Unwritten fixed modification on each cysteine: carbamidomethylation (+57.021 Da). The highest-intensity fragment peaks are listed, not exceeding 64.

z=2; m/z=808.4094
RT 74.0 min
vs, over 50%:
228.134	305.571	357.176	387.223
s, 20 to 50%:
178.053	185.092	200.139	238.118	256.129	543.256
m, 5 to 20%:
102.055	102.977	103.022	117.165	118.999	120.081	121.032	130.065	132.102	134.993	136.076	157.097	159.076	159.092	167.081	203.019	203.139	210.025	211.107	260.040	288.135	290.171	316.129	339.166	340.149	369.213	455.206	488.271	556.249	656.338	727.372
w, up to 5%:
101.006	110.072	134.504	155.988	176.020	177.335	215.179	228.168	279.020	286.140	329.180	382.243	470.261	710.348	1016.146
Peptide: NLEWIAGGTWTPSAL
Match confidence: 99%
Modifications: none
Molecular formula: C75H110N18O22
Precursor mass error: +0.0 ppm
Protein match: Collagen alpha-2(VI) chain (Col6a2, Q02788)
Protein positions: 708-722
Measured neutral mass: 1614.804 Da
Termini: one end was not made by the enzyme
Annotated peaks:
132.102  y1+ +L
203.139  y2+ +A
290.171  y3+ +S
387.223  y4+ +P
488.271  y5+ +T
228.134  b2+ +NL
357.176  b3+ +E
543.256  b4+ +W
656.338  b5+ +I
727.372  b6+ +A
369.213  y4-H2O+
470.261  y5-H2O+
211.107  b2-NH3+
339.166  b3-H2O+
340.149  b3-NH3+
710.348  b6-NH3+
200.139  a2+
329.180  a3+
157.097  int PS-CO
159.076  int GT
167.081  int PS-H2O
185.092  int PS
238.118  int PSA-H2O
256.129  int PSA
286.140  int TPS
288.135  int TW
316.129  int EW
102.055  immonium E
159.092  immonium W

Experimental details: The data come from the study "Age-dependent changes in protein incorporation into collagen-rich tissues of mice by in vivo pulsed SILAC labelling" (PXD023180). Sampled organism(s): Mus musculus. Conditions of this sample: treatment: pulsed SILAC heavy lysine diet. The peptides come from proteins digested with trypsin. Acquired with HCD fragmentation.